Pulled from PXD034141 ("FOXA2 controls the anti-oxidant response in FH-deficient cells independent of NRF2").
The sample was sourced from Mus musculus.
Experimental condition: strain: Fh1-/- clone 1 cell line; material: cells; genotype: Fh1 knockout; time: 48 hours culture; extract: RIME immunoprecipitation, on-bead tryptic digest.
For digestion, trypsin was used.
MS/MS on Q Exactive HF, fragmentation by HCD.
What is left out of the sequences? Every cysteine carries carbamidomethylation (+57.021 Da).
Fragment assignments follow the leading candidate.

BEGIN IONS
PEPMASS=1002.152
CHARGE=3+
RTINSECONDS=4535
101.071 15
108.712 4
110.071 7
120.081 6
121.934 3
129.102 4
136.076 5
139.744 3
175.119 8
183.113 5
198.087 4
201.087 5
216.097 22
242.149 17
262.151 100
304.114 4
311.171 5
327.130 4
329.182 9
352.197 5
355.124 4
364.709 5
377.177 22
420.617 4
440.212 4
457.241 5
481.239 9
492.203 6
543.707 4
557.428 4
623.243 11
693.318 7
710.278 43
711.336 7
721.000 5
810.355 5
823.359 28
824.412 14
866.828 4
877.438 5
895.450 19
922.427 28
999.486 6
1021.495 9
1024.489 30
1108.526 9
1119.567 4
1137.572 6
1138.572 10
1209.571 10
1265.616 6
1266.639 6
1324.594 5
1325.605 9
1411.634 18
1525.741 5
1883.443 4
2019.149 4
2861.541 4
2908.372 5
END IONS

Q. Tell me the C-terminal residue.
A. R, that is, arginine.

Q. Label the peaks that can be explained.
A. {"imm. Q": 101.07, "imm. H": 110.07, "y1": 175.12, "QS-H2O internal": 198.09, "AE internal": 201.09, "QS internal": 216.10, "LQ internal": 242.15, "y2": 262.15, "SDT internal": 304.11, "LQS-H2O internal": 311.17, "LQS internal": 329.18, "b3": 352.20, "y3": 377.18, "LQSQ internal": 457.24, "b4": 481.24, "y4": 492.20, "y5": 623.24, "b6-H2O": 693.32, "y6": 710.28, "y7": 823.36, "b7": 824.41, "b8-H2O": 877.44, "b8": 895.45, "y8": 922.43, "y9": 1021.50, "b9": 1024.49, "y10": 1108.53, "b10-H2O": 1119.57, "b10": 1137.57, "y11": 1209.57, "y12": 1324.59, "y13": 1411.63}

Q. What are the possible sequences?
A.
  TLHETELAELQSQISDTSVVLSMDN[Deamidated]SR (0.99)

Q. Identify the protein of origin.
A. Keratin, type II cytoskeletal 7 (Krt7, Q9DCV7), residues 221 to 247.